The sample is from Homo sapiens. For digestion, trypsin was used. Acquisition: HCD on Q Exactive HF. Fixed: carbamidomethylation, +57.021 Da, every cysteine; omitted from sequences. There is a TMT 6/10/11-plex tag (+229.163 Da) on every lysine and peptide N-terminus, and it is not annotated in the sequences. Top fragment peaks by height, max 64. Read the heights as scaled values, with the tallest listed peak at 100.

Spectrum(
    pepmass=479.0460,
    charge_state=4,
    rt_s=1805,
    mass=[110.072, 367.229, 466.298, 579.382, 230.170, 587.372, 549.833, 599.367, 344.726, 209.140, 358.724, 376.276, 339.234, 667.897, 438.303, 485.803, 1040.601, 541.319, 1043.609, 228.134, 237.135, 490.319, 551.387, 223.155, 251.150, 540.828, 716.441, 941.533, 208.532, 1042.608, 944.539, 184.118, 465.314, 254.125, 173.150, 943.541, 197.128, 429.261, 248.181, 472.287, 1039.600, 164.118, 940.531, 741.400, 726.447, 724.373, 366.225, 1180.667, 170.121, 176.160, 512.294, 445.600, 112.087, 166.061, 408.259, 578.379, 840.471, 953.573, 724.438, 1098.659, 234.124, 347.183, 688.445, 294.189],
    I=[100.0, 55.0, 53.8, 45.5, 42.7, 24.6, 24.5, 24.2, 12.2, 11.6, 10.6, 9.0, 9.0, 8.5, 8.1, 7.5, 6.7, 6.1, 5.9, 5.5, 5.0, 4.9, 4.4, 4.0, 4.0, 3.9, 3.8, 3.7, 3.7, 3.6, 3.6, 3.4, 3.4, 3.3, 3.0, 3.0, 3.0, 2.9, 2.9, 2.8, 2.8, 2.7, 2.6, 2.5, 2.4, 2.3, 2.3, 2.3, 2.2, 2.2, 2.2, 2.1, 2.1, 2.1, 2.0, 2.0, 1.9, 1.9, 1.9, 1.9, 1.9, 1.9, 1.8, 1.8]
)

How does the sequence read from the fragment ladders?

The precursor ion at m/z 479.0460 carries charge 4+, so its neutral mass is 1912.155 Da.

The y series is read from the C-terminus and starts from water plus a proton (19.018):
y1 376.276: +357.258 = K(+229.16)
y2 490.319: +114.043 = N
y3 587.372: +97.053 = P
y? 1098.659: +511.287 = a gap, left open
The whole peptide (MH+) lies 814.50 above the last y ion, matching a gap, left open

b ions: N-terminus first, starting mass one proton (1.007):
b1 367.229: +366.222 = H with the terminal +229.16
b2 466.298: +99.069 = V
b3 579.382: +113.084 = L/I
b4 716.441: +137.059 = H

Joining the ladders at b 716.441 and y 1098.659: 99.07 = V

That gives HVLHV(511.287 Da)PNK; these steps do not settle the rest. Mass does not tell L from I, so L stands for either.

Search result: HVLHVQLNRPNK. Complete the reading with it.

511.287 = QLNR (calculated 511.287)
Total: 1912.152 Da calculated, 1912.155 Da from the precursor.

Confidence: 99%
Fragment matches: 376.28 = y(1) | 490.32 = y(2) | 587.37 = y(3) | 294.19 = y(3)²⁺ | 429.26 = y(5)²⁺ | 485.80 = y(6)²⁺ | 1098.66 = y(7) | 549.83 = y(7)²⁺ | 599.37 = y(8)²⁺ | 667.90 = y(9)²⁺ | 445.60 = y(9)³⁺ | 724.44 = y(10)²⁺ | 367.23 = b(1) | 184.12 = b(1)²⁺ | 466.30 = b(2) | 579.38 = b(3) | 716.44 = b(4) | 358.72 = b(4)²⁺ | 408.26 = b(5)²⁺ | 472.29 = b(6)²⁺ | 726.45 = y(4)-NH3 | 953.57 = y(6)-NH3 | 541.32 = y(7)-NH3²⁺ | 339.23 = a(1) | 438.30 = a(2) | 551.39 = a(3) | 688.45 = a(4) | 209.14 = internal HV-CO | 223.16 = internal LH-CO | 228.13 = internal VQ | 237.14 = internal HV | 251.15 = internal LH | 512.29 = internal QLNR | 110.07 = Imm-H | 112.09 = Imm-R-NH3 | 230.17 = cleaved tag